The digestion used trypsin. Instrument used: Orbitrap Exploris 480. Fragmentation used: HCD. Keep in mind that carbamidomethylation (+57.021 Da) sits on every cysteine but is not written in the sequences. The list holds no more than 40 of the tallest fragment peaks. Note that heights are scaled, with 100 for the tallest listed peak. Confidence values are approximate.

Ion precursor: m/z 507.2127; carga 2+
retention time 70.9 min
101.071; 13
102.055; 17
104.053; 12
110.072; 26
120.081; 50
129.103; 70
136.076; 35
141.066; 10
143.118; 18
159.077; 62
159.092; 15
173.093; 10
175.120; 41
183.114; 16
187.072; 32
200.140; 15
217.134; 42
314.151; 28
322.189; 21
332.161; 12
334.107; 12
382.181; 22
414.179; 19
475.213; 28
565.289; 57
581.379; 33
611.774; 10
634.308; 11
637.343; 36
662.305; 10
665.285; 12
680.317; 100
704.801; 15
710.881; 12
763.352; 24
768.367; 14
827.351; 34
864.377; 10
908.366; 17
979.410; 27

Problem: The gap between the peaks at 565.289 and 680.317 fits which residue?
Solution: Observed difference: 115.028. Matching residue: aspartate (D). Residue mass: 115.027.

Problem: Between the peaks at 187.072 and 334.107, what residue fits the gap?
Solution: The gap is 147.035, which matches methionine (M) with oxidation, residue mass 147.035.

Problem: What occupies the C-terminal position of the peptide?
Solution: Arginine [R].

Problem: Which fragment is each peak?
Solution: 175.120 y1 +R; 322.189 y2 +F; 565.289 y4 +GW; 680.317 y5 +D; 827.351 y6 +M[Oxidation]; 414.179 y6(2+); 187.072 b2 +DA; 334.107 b3 +M[Oxidation]; 662.305 y5-18; 763.352 y6-64; 382.181 y6-64(2+); 159.077 a2; 475.213 prec-64(2+); 104.053 M immonium; 120.081 F immonium; 159.092 W immonium

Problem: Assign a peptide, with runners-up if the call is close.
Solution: DAM[Oxidation]DGWFR
How sure: very strong

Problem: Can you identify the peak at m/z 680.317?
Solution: What appears at m/z 680.317 is y5, namely the last 5 residues (DGWFR), charge 1+.

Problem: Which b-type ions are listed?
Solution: b2 and b3.

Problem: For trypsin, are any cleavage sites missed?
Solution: No missed cleavages.

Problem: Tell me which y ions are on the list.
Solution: y1, y2, y4, y5 and y6.